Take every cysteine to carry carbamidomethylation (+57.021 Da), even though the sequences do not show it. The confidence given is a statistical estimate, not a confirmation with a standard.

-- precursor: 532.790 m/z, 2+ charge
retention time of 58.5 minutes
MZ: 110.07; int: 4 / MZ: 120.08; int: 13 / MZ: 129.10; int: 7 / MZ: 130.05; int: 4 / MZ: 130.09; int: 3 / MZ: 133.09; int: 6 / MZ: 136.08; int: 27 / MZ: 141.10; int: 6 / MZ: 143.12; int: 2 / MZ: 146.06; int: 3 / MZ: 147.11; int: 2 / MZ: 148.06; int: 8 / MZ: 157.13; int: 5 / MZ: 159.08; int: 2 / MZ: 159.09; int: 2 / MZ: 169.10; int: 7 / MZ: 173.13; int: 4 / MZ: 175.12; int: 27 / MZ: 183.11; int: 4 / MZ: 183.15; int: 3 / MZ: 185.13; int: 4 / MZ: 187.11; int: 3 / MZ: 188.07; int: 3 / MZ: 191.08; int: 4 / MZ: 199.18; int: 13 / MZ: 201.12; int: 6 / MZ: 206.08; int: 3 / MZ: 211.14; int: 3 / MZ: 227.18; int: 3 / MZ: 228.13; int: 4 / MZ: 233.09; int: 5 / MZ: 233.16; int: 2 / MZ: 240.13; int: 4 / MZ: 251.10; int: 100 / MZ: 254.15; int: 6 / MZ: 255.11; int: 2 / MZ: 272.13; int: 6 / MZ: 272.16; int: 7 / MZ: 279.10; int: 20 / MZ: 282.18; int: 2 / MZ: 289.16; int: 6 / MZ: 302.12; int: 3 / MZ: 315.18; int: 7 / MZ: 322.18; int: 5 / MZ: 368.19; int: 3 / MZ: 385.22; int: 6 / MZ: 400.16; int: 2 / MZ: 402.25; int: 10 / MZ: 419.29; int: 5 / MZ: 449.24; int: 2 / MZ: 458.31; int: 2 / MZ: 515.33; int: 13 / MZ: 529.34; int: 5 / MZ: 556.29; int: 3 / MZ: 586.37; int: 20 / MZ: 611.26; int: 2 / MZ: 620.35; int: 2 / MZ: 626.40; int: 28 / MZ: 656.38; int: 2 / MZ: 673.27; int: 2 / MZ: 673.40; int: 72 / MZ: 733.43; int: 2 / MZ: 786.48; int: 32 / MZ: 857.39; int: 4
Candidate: DYLSAILNR
How sure: confident, 99%
Elemental formula: C47H77N13O15; Calculated monoisotopic mass: 1063.5662 Da; Backbone bonds with an ion: 7 of 8; Organism: Mus musculus
Identified fragments: 136.08 [imm. Y], 157.13 [internal AI-CO], 159.08 [internal SA], 173.13 [internal LS-CO], 175.12 [y1], 183.11 [internal LS-H2O], 185.13 [internal AI], 199.18 [internal IL-CO], 201.12 [internal LS], 227.18 [internal IL], 228.13 [internal LN], 251.10 [a2], 254.15 [internal LSA-H2O], 272.13 [y2-NH3], 272.16 [internal LSA], 279.10 [b2], 289.16 [y2], 385.22 [y3-NH3], 402.25 [y3], 515.33 [y4], 586.37 [y5], 656.38 [y6-NH3], 673.40 [y6], 786.48 [y7]

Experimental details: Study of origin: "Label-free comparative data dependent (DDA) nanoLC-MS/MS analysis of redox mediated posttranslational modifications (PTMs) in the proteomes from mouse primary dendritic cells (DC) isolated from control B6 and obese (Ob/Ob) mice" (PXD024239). The sample was obtained from Mus musculus. The proteins were cleaved with trypsin. Instrument used: Q Exactive HF.